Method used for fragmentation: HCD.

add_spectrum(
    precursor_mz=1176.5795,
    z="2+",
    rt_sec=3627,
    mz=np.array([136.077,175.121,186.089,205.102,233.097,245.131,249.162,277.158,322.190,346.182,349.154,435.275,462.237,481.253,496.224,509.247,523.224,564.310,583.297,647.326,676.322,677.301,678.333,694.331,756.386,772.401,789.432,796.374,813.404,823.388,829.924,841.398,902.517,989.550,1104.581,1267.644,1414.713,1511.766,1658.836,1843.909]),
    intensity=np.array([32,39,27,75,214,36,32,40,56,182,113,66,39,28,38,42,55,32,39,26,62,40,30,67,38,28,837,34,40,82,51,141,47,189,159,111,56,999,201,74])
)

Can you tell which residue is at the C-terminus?
The residue is arginine (R).

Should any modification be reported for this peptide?
Negative.

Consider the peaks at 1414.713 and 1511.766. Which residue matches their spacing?
The distance between the peaks is 97.053, which fits the residue mass of proline (P), 97.053.

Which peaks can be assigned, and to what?
175.121 [y1 +R], 322.190 [y2 +F], 435.275 [y3 +L], 789.432 [y6 +PQE], 902.517 [y7 +I], 989.550 [y8 +S], 1104.581 [y9 +D], 1267.644 [y10 +Y], 1414.713 [y11 +F], 1511.766 [y12 +P], 756.386 [y12^2], 1658.836 [y13 +F], 829.924 [y13^2], 1843.909 [y15 +GQ], 233.097 [b2 +TM], 346.182 [b3 +L], 509.247 [b4 +Y], 694.331 [b6 +GQ], 841.398 [b7 +F], 772.401 [y6-17], 676.322 [b6-18], 677.301 [b6-17], 823.388 [b7-18], 205.102 [a2], 481.253 [a4], 813.404 [a7], 186.089 [GQ internal], 245.131 [FP internal], 249.162 [LY-28 internal], 277.158 [LY internal], 349.154 [YGQ internal], 462.237 [LYGQ internal], 496.224 [YGQF internal], 523.224 [PFYD internal], 136.077 [imm Y]

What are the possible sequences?
TMLYGQFPFYDSIPQELFR, probability 99%

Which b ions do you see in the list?
b2, b3, b4, b6 and b7.

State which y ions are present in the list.
y1, y2, y3, y6, y7, y8, y9, y10, y11, y12, y13 and y15.

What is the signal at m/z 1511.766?
What appears at m/z 1511.766 is y12, namely the last 12 residues (PFYDSIPQELFR), charge 1+.